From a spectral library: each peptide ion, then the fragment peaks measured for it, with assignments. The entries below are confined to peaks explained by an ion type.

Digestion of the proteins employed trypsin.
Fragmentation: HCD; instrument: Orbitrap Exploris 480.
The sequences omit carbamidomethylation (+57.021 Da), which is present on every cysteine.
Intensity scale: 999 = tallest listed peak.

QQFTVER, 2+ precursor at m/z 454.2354
120.081 <615> = imm. F
129.114 <20> = imm. R
157.109 <11> = y1-H2O
158.092 <63> = y1-NH3
173.129 <29> = int(TV-CO)
175.119 <463> = y1
201.124 <18> = int(TV)
221.129 <76> = int(FT-CO)
229.118 <17> = int(VE)
231.113 <73> = int(FT-H2O)
239.114 <257> = b2-H2O
240.097 <331> = b2-NH3
249.124 <72> = int(FT)
257.123 <62> = b2
286.151 <16> = y2-H2O
287.134 <98> = y2-NH3
304.162 <317> = y2
317.173 <29> = y5-H2O++
326.179 <29> = y5++
381.202 <50> = y6-H2O++
387.165 <51> = b3-NH3
403.230 <388> = y3
445.230 <792> = parent-H2O++
486.267 <37> = y4-H2O
504.278 <688> = y4
586.300 <23> = b5-H2O
633.335 <70> = y5-H2O
651.346 <999> = y5
715.345 <33> = b6-H2O
762.378 <101> = y6-NH3
779.404 <119> = y6
Reliability: 99%

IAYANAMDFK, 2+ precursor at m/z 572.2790
120.081 <56> = imm. F
129.102 <108> = y1-H2O
130.086 <56> = y1-NH3
136.076 <999> = imm. Y
147.113 <99> = y1
157.134 <603> = a2
158.093 <37> = int(AN-CO)
185.129 <455> = b2
186.088 <103> = int(AN)
207.113 <243> = int(AY-CO)
235.108 <180> = int(AY)
257.127 <58> = int(ANA)
276.173 <33> = y2-H2O
294.181 <369> = y2
306.143 <37> = y5++
318.111 <54> = int(AMD)
348.192 <63> = b3
349.151 <89> = int(YAN)
409.208 <183> = y3
420.186 <76> = int(AYAN)
432.158 <60> = int(NAMD)
540.252 <179> = y4
611.289 <136> = y5
725.326 <330> = y6
779.340 <38> = y7-NH3
796.367 <400> = y7
959.431 <473> = y8
1030.472 <355> = y9
Reliability: 99%

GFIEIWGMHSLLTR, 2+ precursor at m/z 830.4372
120.081 <273> = imm. F
159.092 <182> = imm. W
175.119 <554> = y1
177.103 <245> = a2
205.097 <287> = b2
276.167 <82> = y2
318.182 <454> = b3
419.229 <139> = a4
447.223 <427> = b4
550.788 <213> = y9++
589.366 <150> = y5
607.332 <102> = y10++
726.432 <286> = y6
857.467 <162> = y7
914.485 <964> = y8
1100.569 <999> = y9
1213.652 <331> = y10
1342.690 <365> = y11
Reliability: 99%